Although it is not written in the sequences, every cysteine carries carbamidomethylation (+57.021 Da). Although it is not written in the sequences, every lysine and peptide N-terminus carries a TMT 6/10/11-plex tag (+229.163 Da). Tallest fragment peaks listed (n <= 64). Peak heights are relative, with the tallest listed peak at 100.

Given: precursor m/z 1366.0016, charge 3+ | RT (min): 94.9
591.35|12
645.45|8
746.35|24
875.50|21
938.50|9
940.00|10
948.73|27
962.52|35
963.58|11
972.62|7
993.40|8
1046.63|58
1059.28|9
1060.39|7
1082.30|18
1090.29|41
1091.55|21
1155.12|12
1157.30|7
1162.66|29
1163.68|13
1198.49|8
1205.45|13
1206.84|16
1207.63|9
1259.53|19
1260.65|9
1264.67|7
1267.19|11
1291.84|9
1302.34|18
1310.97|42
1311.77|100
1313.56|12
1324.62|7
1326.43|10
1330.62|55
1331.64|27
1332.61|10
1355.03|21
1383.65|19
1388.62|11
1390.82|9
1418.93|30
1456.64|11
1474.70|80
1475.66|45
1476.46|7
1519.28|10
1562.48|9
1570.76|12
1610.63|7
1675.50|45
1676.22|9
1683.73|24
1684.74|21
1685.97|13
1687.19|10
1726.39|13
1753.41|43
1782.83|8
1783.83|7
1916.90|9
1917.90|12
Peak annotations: y_3 +SQK = 591.35; y_6 +GNI = 875.50; y_7 +S = 962.52; y_8 +E = 1091.55; y_9 +A = 1162.66; y_13 = 1684.74; y_14 +V = 1783.83; y_18++ = 1090.29; y_19++ +E = 1155.12; y_20++ +T = 1205.45; y_22++ +PD = 1311.77; y_23++ +S = 1355.03; y_24++ +G = 1383.65; y_25++ +A = 1418.93; y_27++ +SL = 1519.28; y_30++ +PES = 1675.50; y_31++ +T = 1726.39; b_4 = 645.45; b_5 +T = 746.35; b_7 +PE = 972.62; b_10 +SSL = 1259.53; b_11 +A = 1330.62; b_13 +GS = 1474.70; b_17 = 1916.90; b_21++ = 1157.30; b_22++ +V = 1206.84; b_32++ = 1753.41; y_32-NH3++ = 1782.83; b_11-NH3 = 1313.56; b_13-H2O = 1456.64; b_18-H2O++ = 993.40; y_7 13C = 963.58; y_9 13C = 1163.68; b_10 13C = 1260.65; b_11 13C = 1331.64; b_17 13C = 1917.90
Leading candidate: SAQETPESSLAGSPDTESPVLVN[Deamidated]DYEAESGNISQK 0.45; SAQETPESSLAGSPDTESPVLVNDYEAESGNISQK as its M+1 isotope 0.35; something unlisted 0.20
Precursor neutral mass: 4094.983 Da

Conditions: The material is from Homo sapiens. The sample: fraction: 5. The proteins had been digested by trypsin. The spectra come from Orbitrap Fusion Lumos, and fragmentation was by CID. The fragment scans are low resolution (about ±0.5 m/z).